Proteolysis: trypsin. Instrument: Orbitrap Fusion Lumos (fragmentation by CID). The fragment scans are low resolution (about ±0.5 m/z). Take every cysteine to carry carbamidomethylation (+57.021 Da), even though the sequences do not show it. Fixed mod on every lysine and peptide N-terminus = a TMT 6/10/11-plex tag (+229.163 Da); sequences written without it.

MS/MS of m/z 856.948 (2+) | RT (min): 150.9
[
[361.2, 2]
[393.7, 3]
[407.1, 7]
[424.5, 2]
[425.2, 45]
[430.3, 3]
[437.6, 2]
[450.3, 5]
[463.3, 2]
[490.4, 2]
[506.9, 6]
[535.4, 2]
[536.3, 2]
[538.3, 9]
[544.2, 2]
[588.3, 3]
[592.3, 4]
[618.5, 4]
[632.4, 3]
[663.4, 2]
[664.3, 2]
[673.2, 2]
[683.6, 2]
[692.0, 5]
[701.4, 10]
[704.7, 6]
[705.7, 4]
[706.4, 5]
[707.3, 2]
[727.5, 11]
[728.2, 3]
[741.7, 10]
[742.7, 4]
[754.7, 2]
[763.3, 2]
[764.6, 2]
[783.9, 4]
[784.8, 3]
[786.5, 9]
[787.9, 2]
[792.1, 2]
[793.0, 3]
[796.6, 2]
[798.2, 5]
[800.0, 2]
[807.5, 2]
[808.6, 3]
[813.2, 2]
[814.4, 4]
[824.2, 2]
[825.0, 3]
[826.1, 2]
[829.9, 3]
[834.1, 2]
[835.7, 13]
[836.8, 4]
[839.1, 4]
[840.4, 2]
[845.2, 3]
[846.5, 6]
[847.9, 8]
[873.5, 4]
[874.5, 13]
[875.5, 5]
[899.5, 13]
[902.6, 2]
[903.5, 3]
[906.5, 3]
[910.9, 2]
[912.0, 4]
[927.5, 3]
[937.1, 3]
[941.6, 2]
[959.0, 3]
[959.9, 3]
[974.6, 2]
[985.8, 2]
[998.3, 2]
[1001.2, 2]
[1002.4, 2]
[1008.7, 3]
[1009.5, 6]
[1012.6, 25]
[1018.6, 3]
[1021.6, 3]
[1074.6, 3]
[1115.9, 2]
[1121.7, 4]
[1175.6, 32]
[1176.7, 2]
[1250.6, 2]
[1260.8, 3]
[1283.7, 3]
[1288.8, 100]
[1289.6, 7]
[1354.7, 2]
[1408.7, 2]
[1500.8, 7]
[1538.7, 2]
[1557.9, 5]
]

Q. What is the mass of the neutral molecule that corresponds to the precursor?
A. Multiplying (m/z − 1.00728) by 2 gives a neutral mass of 1711.881 Da.

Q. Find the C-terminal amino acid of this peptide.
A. Histidine, H.

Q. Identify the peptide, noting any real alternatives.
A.
  EAPCVLIYIPDGH, probability 0.99

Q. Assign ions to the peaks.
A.
- y4, 425.2
- y5, 538.3
- y6, 701.4
- y7, 814.4
- y8, 927.5
- y11, 1283.7
- b2, 430.3
- b5, 786.5
- b6, 899.5
- b7, 1012.6
- b8, 1175.6
- b9, 1288.8
- b11, 1500.8
- b12, 1557.9
- y9-H2O, 1008.7
- p-H2O²⁺, 847.9
- b8 iso1, 1176.7
- b9 iso1, 1289.6